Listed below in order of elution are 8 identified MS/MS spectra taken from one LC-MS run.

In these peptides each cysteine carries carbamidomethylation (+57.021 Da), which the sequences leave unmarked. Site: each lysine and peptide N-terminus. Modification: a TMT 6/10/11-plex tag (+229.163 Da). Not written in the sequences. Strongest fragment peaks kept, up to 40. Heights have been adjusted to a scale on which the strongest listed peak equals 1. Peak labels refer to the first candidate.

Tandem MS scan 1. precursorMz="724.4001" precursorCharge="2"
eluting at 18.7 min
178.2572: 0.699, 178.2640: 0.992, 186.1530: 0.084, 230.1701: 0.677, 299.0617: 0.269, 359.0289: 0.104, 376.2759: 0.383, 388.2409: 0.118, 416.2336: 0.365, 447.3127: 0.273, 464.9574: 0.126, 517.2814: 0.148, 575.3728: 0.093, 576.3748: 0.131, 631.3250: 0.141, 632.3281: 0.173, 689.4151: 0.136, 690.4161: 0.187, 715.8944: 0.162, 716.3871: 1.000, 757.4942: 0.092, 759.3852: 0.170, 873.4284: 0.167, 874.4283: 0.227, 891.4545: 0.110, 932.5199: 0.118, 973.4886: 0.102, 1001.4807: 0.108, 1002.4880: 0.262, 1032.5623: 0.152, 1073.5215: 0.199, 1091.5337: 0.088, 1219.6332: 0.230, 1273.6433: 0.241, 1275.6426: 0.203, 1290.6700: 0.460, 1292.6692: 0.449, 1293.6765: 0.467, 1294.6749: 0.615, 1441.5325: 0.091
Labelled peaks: 230.1701 = intact tag; 376.2759 = y1; 388.2409 = a2; 416.2336 = b2; 447.3127 = y2; 517.2814 = b3; 575.3728 = y3; 631.3250 = b4; 689.4151 = y4; 759.3852 = b5; 873.4284 = b6; 973.4886 = a7; 1001.4807 = b7; 1032.5623 = y7
Suggested sequence: GETNQNQAK (confidence 99%)
Error: +1.7 ppm
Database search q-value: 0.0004

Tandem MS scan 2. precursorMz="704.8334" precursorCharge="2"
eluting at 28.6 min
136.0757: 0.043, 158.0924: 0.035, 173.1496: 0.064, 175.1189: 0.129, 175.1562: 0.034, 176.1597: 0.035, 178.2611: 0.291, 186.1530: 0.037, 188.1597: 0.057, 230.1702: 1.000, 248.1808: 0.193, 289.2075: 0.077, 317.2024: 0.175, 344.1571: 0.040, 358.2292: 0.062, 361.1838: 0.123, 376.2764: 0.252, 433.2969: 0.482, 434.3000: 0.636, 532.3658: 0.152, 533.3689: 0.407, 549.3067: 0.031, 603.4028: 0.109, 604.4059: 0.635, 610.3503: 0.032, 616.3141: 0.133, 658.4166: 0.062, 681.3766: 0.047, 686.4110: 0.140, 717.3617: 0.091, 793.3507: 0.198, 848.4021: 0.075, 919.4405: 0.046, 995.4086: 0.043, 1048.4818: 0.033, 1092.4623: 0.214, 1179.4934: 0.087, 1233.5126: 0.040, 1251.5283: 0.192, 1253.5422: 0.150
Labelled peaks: 158.0924 = y1-NH3; 175.1189 = y1; 230.1702 = intact tag; 289.2075 = a1; 317.2024 = b1; 344.1571 = y3-NH3; 361.1838 = y3; 616.3141 = b4; 717.3617 = b5; 793.3507 = y7; 848.4021 = b6; 919.4405 = b7; 995.4086 = y9; 1048.4818 = b8; 1092.4623 = y10
Suggested sequence: SPSDTMAEGER (confidence 99%)
Error: +1.4 ppm
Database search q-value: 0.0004

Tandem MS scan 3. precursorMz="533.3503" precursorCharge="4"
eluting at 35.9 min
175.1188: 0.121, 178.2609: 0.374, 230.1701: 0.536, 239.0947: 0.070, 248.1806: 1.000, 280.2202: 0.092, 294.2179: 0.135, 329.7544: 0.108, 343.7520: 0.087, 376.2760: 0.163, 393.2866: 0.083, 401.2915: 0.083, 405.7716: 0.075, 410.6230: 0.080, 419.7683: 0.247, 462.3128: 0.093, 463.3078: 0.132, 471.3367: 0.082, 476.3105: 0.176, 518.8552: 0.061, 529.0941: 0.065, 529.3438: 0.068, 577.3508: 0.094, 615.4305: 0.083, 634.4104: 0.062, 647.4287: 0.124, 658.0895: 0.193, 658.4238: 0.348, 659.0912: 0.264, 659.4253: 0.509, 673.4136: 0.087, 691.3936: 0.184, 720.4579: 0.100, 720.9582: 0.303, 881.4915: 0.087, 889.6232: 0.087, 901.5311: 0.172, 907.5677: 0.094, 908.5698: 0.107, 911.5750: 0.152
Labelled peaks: 230.1701 = intact tag; 294.2179 = b1^2+; 343.7520 = b2^2+; 376.2760 = y1; 393.2866 = b3^2+; 410.6230 = b5^3+; 529.0941 = prec-NH3^4+; 529.3438 = prec-NH3^4+ isotope; 577.3508 = y3; 615.4305 = b5^2+; 673.4136 = y8^2+; 691.3936 = y4; 901.5311 = y6
Suggested sequence: KVVSKPINSNK (confidence 98%)
Error: +0.6 ppm
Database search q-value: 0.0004

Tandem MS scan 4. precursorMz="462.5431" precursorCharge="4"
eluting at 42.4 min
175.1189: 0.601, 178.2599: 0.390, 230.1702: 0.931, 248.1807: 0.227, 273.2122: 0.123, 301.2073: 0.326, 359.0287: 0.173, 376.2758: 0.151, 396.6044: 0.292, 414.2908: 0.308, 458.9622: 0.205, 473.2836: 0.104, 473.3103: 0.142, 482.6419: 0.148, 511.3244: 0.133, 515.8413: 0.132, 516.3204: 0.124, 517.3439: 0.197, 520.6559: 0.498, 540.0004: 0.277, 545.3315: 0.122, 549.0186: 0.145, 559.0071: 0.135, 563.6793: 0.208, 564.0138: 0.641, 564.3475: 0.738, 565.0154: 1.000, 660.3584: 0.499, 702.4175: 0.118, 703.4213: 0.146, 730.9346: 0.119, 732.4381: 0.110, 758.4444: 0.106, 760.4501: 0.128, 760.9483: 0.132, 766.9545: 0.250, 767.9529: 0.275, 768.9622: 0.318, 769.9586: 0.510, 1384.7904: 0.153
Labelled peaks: 175.1189 = y1; 230.1702 = intact tag; 273.2122 = a1; 301.2073 = b1; 396.6044 = y6^3+; 414.2908 = b2; 458.9622 = b6^3+; 473.2836 = y4; 482.6419 = b7^3+; 516.3204 = y9^3+; 520.6559 = b8^3+; 545.3315 = b3; 660.3584 = b4
Suggested sequence: AIMDKKANIR (confidence 99%)
Error: +0.1 ppm
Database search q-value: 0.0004

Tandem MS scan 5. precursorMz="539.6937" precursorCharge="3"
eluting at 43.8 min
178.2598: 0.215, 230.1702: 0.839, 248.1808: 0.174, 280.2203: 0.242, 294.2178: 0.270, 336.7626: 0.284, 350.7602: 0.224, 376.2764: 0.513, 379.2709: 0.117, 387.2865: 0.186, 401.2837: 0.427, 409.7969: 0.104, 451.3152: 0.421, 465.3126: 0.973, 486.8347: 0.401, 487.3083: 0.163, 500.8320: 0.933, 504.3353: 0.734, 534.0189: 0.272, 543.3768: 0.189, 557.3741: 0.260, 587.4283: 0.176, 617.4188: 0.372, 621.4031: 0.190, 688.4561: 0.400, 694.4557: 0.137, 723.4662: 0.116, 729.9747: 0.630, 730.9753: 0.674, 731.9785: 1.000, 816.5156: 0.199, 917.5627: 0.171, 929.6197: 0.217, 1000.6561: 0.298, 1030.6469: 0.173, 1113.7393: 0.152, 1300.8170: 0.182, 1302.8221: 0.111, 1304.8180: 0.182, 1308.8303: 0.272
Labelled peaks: 230.1702 = intact tag; 294.2178 = b1^2+; 350.7602 = b2^2+; 376.2764 = y1; 401.2837 = b3^2+; 465.3126 = b4^2+; 487.3083 = y2-NH3; 500.8320 = b5^2+; 504.3353 = y2; 534.0189 = prec-NH3^3+; 557.3741 = b6^2+; 587.4283 = b1; 617.4188 = y3; 621.4031 = b7^2+; 688.4561 = y4; 816.5156 = y5; 917.5627 = y6; 929.6197 = b4; 1000.6561 = b5; 1030.6469 = y7; 1113.7393 = b6
Suggested sequence: KLTQAIQK (confidence 99%)
Error: -0.1 ppm
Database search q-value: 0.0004

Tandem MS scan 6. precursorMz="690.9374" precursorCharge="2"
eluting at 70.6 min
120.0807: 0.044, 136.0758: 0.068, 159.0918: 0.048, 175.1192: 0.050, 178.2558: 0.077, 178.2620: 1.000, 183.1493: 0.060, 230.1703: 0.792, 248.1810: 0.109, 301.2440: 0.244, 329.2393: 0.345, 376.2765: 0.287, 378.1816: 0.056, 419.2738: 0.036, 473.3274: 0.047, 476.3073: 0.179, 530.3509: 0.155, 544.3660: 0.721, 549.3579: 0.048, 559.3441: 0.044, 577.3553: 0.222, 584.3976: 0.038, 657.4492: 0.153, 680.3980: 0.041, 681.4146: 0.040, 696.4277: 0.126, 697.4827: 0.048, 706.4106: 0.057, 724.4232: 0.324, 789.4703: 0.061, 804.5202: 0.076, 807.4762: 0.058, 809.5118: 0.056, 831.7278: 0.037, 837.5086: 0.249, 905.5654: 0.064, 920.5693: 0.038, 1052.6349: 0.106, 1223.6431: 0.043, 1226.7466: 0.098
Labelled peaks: 120.0807 = imm(F); 230.1703 = intact tag; 301.2440 = a1; 329.2393 = b1; 376.2765 = y1; 476.3073 = b2; 544.3660 = y3; 549.3579 = a3; 559.3441 = b3-H2O; 577.3553 = b3; 657.4492 = y4; 696.4277 = a4; 706.4106 = b4-H2O; 724.4232 = b4; 804.5202 = y5; 809.5118 = a5; 837.5086 = b5; 905.5654 = y6; 1052.6349 = y7
Suggested sequence: VFTFLPAK (confidence 99%)
Error: +1.4 ppm
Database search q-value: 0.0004

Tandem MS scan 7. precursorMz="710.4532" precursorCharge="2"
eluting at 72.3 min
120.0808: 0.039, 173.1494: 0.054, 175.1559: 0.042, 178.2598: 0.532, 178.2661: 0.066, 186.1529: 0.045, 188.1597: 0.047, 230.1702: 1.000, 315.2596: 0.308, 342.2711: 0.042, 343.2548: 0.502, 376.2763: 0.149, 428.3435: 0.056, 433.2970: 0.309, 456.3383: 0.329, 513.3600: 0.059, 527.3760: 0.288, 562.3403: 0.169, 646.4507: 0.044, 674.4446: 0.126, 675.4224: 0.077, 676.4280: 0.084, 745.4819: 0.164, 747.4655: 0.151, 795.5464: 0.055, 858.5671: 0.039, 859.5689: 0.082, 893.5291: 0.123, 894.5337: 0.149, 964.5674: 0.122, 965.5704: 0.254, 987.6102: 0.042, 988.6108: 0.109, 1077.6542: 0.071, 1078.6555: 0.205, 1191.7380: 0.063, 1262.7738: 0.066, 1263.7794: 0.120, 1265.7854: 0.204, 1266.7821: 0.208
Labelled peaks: 120.0808 = imm(F); 230.1702 = intact tag; 315.2596 = a1; 343.2548 = b1; 376.2763 = y1; 428.3435 = a2; 433.2970 = y2; 456.3383 = b2; 527.3760 = b3; 562.3403 = y3; 646.4507 = a4; 674.4446 = b4; 675.4224 = y4; 745.4819 = b5; 858.5671 = b6; 893.5291 = y6; 964.5674 = y7; 987.6102 = b7; 1077.6542 = y8
Suggested sequence: IIAFALEGK (confidence 99%)
Error: +1.1 ppm
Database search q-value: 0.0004

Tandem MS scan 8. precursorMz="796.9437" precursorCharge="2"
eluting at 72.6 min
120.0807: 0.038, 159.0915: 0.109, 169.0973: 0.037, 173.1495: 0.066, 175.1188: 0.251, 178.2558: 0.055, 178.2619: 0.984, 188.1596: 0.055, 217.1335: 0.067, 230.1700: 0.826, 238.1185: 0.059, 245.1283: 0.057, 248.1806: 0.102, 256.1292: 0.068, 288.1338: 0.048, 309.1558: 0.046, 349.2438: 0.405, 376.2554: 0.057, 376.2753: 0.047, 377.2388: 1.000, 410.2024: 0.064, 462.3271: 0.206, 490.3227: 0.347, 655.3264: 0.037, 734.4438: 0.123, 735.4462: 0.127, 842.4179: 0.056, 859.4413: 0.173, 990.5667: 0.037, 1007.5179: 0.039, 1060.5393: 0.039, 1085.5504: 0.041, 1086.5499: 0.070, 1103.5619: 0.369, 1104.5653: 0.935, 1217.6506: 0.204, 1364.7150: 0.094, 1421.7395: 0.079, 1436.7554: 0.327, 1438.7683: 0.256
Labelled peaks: 120.0807 = imm(F); 159.0915 = imm(W); 175.1188 = y1; 230.1700 = intact tag; 238.1185 = int(PAS-H2O); 256.1292 = int(PAS); 349.2438 = a1; 377.2388 = b1; 462.3271 = a2; 490.3227 = b2; 734.4438 = b4; 842.4179 = y8-NH3; 859.4413 = y8; 1085.5504 = y10-H2O; 1103.5619 = y10
Suggested sequence: FIPFPASATWAR (confidence 90%)
Error: +0.9 ppm
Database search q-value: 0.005

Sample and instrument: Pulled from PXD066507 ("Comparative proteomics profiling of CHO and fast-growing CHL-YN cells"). The sample was sourced from Cricetulus griseus. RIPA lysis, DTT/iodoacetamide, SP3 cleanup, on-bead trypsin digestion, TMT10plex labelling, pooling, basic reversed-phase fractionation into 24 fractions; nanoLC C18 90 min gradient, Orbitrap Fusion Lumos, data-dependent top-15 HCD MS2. Experimental condition: tmt channels: CHO-K1-IgG cells, CHL-YN-IgG cells, lung tissue (triplicates); fraction: 23. The peptides come from proteins digested with trypsin. For these measurements the instrument was Orbitrap Fusion Lumos and fragmentation was done by HCD.